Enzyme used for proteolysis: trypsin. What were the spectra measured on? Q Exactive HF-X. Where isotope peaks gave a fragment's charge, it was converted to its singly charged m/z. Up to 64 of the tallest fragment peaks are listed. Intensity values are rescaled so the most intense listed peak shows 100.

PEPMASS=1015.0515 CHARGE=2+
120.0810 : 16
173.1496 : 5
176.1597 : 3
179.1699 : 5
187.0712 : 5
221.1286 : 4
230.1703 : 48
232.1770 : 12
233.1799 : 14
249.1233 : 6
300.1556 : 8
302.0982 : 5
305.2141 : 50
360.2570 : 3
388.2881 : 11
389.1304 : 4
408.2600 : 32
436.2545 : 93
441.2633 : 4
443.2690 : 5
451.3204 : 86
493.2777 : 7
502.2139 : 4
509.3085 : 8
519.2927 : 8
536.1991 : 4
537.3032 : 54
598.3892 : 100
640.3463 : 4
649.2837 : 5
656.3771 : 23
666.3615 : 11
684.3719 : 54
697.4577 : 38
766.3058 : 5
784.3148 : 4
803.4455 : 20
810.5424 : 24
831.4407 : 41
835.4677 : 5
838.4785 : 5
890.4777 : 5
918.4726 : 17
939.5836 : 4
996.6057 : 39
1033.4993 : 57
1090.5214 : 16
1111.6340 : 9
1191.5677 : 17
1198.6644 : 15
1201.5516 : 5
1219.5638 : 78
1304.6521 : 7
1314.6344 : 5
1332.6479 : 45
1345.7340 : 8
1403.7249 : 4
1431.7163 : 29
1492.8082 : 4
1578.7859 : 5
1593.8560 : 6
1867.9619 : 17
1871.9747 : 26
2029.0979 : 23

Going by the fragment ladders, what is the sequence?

The uncharged mass of the precursor at m/z 1015.0515 (2+) is 2028.088 Da.

y series, reading in from the C-terminus, initial value water plus a proton (19.018):
y1 451.3204: +432.3026 = K(+304.21)
y2 598.3892: +147.0688 = F
y3 697.4577: +99.0685 = V
y4 810.5424: +113.0847 = L/I
y5 939.5836: +129.0412 = E
y6 996.6057: +57.0221 = G
y7 1111.6340: +115.0283 = D
y8 1198.6644: +87.0304 = S
y9 1345.7340: +147.0696 = F
y10 1492.8082: +147.0742 = F
y11 1593.8560: +101.0478 = T
Gap from the last y ion to MH+: 435.24 = M with the terminal +304.21

The b ladder begins at 1.007 (a proton) and is read from the N-terminus:
b1 436.2545: +435.2472 = M with the terminal +304.21
b2 537.3032: +101.0487 = T
b3 684.3719: +147.0687 = F
b4 831.4407: +147.0688 = F
b5 918.4726: +87.0319 = S
b6 1033.4993: +115.0267 = D
b7 1090.5214: +57.0221 = G
b8 1219.5638: +129.0424 = E
b9 1332.6479: +113.0841 = L/I
b10 1431.7163: +99.0684 = V
b11 1578.7859: +147.0696 = F
From the final b ion to the whole peptide (MH+ minus water): 432.30 = K(+304.21)

So the match is [+304.2071]-MTFFSDGELVFK[+304.2071], and its mass works out to 2028.089 Da. Telling L from I takes more than these masses.

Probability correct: 99%
Assigned peaks:
120.0810 → immonium F
187.0712 → internal GE
221.1286 → internal TF-CO
249.1233 → internal TF
300.1556 → internal GEL
302.0982 → internal DGE
305.2141 → intact tag
389.1304 → internal SDGE
408.2600 → a1
436.2545 → b1
451.3204 → y1
509.3085 → a2
519.2927 → b2-H2O
537.3032 → b2
598.3892 → y2
656.3771 → a3
666.3615 → b3-H2O
684.3719 → b3
697.4577 → y3
803.4455 → a4
810.5424 → y4
831.4407 → b4
890.4777 → a5
918.4726 → b5
939.5836 → y5
996.6057 → y6
1033.4993 → b6
1090.5214 → b7
1111.6340 → y7
1191.5677 → a8
1198.6644 → y8
1201.5516 → b8-H2O
1219.5638 → b8
1304.6521 → a9
1314.6344 → b9-H2O
1332.6479 → b9
1345.7340 → y9
1403.7249 → a10
1431.7163 → b10
1492.8082 → y10
1578.7859 → b11
1593.8560 → y11
2029.0979 → precursor